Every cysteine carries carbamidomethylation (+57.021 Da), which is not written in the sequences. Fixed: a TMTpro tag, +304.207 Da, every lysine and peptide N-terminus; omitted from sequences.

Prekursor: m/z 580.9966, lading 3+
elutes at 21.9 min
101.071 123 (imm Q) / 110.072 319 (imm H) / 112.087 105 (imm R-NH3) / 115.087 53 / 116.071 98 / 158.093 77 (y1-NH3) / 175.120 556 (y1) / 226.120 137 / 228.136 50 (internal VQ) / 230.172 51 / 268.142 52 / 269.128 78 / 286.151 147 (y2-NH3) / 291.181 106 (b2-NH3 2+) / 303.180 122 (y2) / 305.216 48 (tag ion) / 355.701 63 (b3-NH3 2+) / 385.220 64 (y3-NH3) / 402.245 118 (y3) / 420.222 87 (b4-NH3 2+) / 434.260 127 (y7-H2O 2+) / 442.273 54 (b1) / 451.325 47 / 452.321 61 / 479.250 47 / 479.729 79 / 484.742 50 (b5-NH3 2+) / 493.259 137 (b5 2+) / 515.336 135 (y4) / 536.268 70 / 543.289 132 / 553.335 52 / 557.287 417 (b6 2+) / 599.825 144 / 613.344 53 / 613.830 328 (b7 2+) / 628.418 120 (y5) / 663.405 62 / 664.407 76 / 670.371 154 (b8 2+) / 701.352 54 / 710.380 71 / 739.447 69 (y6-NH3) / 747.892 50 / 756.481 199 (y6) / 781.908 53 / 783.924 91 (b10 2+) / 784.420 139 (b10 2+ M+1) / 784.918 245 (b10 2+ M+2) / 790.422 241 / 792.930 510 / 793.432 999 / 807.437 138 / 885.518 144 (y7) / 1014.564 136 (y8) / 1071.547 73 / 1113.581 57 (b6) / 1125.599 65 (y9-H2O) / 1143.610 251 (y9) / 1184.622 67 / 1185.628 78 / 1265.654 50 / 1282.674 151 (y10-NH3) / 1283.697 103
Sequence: HREEEQLLVQR, 0.99
Mods: only the fixed ones | Elemental formula: C68[13C]7H126N22[15N]2O23 | Precursor mass error: +4.4 ppm | Intensity explained: 57% | Cleavages seen: 10 of 10 | From protein: Protein bassoon (Bsn, O88737) | Protein positions: 2412-2422 | Measured neutral mass: 1739.968 Da | Order not fixed by the main ion series: none

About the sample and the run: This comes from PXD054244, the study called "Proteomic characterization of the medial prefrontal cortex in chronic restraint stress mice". Sample from Mus musculus. Sample details: material: medial prefrontal cortex. Proteins were proteolysed with trypsin. Acquired on Orbitrap Fusion Lumos.